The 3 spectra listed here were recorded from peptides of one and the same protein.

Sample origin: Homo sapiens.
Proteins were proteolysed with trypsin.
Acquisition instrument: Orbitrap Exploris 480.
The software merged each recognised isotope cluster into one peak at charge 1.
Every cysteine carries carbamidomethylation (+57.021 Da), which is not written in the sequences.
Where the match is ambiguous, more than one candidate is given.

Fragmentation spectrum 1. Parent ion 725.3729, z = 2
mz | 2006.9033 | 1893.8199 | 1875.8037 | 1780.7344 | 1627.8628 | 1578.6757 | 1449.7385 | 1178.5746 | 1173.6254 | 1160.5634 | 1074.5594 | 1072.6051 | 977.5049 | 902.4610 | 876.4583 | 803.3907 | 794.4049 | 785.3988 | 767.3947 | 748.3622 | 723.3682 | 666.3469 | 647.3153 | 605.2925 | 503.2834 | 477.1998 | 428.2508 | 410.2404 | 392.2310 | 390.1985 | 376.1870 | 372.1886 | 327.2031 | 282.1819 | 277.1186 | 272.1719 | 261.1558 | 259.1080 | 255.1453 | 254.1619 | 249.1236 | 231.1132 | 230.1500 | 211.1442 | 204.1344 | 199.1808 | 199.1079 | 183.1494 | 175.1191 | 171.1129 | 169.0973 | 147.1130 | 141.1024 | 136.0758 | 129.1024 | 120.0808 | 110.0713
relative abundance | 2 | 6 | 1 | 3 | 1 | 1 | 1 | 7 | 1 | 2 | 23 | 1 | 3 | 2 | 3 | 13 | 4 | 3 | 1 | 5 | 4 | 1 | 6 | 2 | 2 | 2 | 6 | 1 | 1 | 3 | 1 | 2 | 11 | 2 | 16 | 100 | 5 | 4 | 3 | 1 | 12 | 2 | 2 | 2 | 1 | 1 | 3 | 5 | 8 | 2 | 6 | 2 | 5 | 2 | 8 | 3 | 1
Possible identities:
1) EFVPTKTPYDPR	secure
Assignments: [(175.1191, "y1"), (272.1719, "y2"), (647.3153, "y5"), (748.3622, "y6"), (876.4583, "y7"), (977.5049, "y8"), (1074.5594, "y9"), (1173.6254, "y10"), (277.1186, "b2"), (376.1870, "b3"), (1178.5746, "b10"), (254.1619, "y2-H2O"), (255.1453, "y2-NH3"), (259.1080, "b2-H2O"), (1160.5634, "b10-H2O"), (249.1236, "a2"), (1449.7385, "p"), (171.1129, "int(PT-CO)"), (199.1079, "int(PT)"), (230.1500, "int(TK)"), (327.2031, "int(PTK)"), (428.2508, "int(PTKT)"), (477.1998, "int(TPYD)"), (120.0808, "F immonium"), (136.0758, "Y immonium")]

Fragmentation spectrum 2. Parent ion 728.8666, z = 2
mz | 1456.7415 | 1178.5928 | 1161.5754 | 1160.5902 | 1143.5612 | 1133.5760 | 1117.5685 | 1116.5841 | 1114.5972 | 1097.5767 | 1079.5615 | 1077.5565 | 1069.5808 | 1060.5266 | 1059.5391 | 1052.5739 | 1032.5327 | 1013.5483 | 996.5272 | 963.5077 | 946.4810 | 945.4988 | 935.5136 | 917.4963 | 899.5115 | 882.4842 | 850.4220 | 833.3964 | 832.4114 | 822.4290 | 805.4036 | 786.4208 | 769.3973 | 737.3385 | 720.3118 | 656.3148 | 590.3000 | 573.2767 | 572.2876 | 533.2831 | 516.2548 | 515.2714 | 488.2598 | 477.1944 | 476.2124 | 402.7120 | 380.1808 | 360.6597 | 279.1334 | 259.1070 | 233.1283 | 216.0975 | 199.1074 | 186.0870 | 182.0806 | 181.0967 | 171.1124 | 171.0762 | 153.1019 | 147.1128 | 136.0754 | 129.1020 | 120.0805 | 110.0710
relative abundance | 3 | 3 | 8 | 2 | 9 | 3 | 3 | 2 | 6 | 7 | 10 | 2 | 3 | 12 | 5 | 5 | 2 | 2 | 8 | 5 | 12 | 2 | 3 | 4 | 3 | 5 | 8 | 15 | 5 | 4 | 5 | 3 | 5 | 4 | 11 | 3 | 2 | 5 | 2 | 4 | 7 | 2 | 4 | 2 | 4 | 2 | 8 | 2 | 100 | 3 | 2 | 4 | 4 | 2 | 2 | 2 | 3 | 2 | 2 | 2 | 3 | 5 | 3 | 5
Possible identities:
1) QGPLHGM[Oxidation]LINTPY	secure
Assignments: [(182.0806, "y1"), (279.1334, "y2"), (380.1808, "y3"), (186.0870, "b2"), (533.2831, "b5"), (590.3000, "b6"), (737.3385, "b7"), (850.4220, "b8"), (963.5077, "b9"), (1077.5565, "b10"), (1178.5928, "b11"), (476.2124, "y4-H2O"), (477.1944, "y4-NH3"), (515.2714, "b5-H2O"), (516.2548, "b5-NH3"), (572.2876, "b6-H2O"), (573.2767, "b6-NH3"), (720.3118, "b7-NH3"), (360.6597, "b7-NH3++"), (786.4208, "b8-CH4SO"), (832.4114, "b8-H2O"), (833.3964, "b8-NH3"), (899.5115, "b9-CH4SO"), (945.4988, "b9-H2O"), (946.4810, "b9-NH3"), (1013.5483, "b10-CH4SO"), (1059.5391, "b10-H2O"), (1060.5266, "b10-NH3"), (1114.5972, "b11-CH4SO"), (1160.5902, "b11-H2O"), (1161.5754, "b11-NH3"), (822.4290, "a8"), (935.5136, "a9"), (171.1124, "int(TP-CO)"), (181.0967, "int(TP-H2O)"), (199.1074, "int(TP)"), (216.0975, "int(NT)"), (110.0710, "H immonium"), (136.0754, "Y immonium")]

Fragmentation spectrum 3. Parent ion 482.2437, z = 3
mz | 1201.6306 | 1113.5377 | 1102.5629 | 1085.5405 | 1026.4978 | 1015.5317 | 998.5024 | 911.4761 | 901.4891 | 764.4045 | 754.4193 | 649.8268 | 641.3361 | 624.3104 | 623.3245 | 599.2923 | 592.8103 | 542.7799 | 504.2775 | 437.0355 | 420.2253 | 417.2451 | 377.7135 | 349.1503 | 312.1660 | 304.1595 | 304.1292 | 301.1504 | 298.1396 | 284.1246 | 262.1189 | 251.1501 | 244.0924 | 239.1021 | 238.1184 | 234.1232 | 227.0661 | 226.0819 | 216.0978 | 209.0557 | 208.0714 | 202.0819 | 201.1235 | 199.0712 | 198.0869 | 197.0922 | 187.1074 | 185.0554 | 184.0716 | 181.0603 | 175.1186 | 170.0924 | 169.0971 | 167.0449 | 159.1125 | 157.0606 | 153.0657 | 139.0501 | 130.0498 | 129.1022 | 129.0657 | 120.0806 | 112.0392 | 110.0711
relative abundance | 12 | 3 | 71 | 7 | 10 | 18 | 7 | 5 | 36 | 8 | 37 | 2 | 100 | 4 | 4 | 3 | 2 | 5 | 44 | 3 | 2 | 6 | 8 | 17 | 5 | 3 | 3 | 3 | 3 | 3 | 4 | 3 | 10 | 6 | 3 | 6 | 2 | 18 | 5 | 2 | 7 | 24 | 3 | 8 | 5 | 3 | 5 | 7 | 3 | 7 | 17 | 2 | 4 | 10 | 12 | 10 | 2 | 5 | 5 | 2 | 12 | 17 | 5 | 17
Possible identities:
1) [Acetyl]-NSVSNFLHSLER	probable
Assignments: [(175.1186, "y1"), (304.1595, "y2"), (417.2451, "y3"), (504.2775, "y4"), (641.3361, "y5"), (754.4193, "y6"), (377.7135, "y6++"), (901.4891, "y7"), (1015.5317, "y8"), (1102.5629, "y9"), (1201.6306, "y10"), (157.0606, "b1"), (244.0924, "b2"), (623.3245, "y5-H2O"), (624.3104, "y5-NH3"), (312.1660, "y5-H2O++"), (998.5024, "y8-NH3"), (1085.5405, "y9-NH3"), (542.7799, "y9-H2O++"), (592.8103, "y10-NH3++"), (226.0819, "b2-H2O"), (227.0661, "b2-NH3"), (129.0657, "a1"), (216.0978, "a2"), (159.1125, "int(SV-CO)"), (169.0971, "int(SV-H2O)"), (184.0716, "int(SN-H2O)"), (187.1074, "int(SV)"), (201.1235, "int(SL)"), (202.0819, "int(SN)"), (234.1232, "int(NF-CO)"), (251.1501, "int(LH)"), (262.1189, "int(NF)"), (301.1504, "int(VSN)"), (349.1503, "int(SNF)"), (110.0711, "H immonium"), (120.0806, "F immonium")]

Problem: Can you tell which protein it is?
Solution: Acetyl-CoA carboxylase 1 (ACACA, Q13085).